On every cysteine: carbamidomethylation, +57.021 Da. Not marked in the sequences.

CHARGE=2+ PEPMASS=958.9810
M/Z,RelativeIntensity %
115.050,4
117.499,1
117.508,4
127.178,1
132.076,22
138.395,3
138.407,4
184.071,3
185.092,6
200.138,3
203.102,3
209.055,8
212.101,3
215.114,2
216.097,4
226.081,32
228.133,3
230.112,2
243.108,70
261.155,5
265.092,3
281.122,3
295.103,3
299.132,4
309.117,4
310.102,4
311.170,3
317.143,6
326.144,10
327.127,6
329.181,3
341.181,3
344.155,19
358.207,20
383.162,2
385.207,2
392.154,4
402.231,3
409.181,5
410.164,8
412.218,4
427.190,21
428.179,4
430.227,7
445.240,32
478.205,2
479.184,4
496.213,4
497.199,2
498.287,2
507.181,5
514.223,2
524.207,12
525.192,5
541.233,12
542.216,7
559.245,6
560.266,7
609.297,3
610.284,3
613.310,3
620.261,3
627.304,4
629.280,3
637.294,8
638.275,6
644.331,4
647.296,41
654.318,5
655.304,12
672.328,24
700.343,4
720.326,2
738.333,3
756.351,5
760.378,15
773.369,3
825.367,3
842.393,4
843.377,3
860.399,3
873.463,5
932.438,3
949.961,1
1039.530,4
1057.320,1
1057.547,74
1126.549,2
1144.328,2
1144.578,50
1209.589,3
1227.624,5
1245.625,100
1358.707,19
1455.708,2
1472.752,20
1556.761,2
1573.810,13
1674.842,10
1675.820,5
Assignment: NQTTNITSPSLISDSPNK
Confidence: very high, 99%
Formula: C79H133N23O32
Mass error: -0.7 ppm
Backbone bonds with an ion: 14 of 17
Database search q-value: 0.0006
From protein: Multifunctional protein pyr1-3 (pyr1-3, P20054)
Location: 1849-1866
Species: Dictyostelium discoideum
Observed mass: 1915.947 Da
Identified fragments: 185.09 is internal-SP; 200.14 is internal-NI-CO; 203.10 is internal-TT; 212.10 is internal-PN; 215.11 is a2+; 216.10 is internal-TN; 226.08 is b2-NH3+; 228.13 is internal-NI; 230.11 is internal-QT; 243.11 is b2+; 261.16 is y2+; 281.12 is internal-SPN-H2O; 299.13 is internal-SPN; 311.17 is internal-TNI-H2O; 317.14 is internal-TTN; 326.14 is b3-H2O+; 327.13 is b3-NH3+; 329.18 is internal-TNI; 341.18 is y3-NH3+; 344.16 is b3+; 358.21 is y3+; 385.21 is internal-SPSL; 427.19 is b4-H2O+; 428.18 is b4-NH3+; 430.23 is internal-TTNI; 445.24 is y4+; 498.29 is internal-PSLIS; 541.23 is b5-H2O+; 542.22 is b5-NH3+; 559.25 is b5+; 560.27 is y5+; 629.28 is y6-H2O+; 644.33 is a6+; 647.30 is y6+; 654.32 is b6-H2O+; 655.30 is b6-NH3+; 672.33 is b6+; 756.35 is b7-NH3+; 760.38 is y7+; 773.37 is b7+; 842.39 is b8-H2O+; 843.38 is b8-NH3+; 860.40 is b8+; 873.46 is y8+; 1039.53 is y10-H2O+; 1057.55 is y10+; 1144.58 is y11+; 1227.62 is y12-H2O+; 1245.63 is y12+; 1358.71 is y13+; 1472.75 is y14+; 1556.76 is y15-NH3+; 1573.81 is y15+; 1674.84 is y16+

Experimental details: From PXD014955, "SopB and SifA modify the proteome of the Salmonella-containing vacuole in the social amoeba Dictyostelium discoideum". The study's record names Dictyostelium discoideum and Salmonella enterica subsp. enterica serovar Typhimurium str. 14028S. The sample: fraction: gel slice 2. Cleavage enzyme: trypsin. Tandem mass spectra were obtained on Q Exactive by means of HCD fragmentation.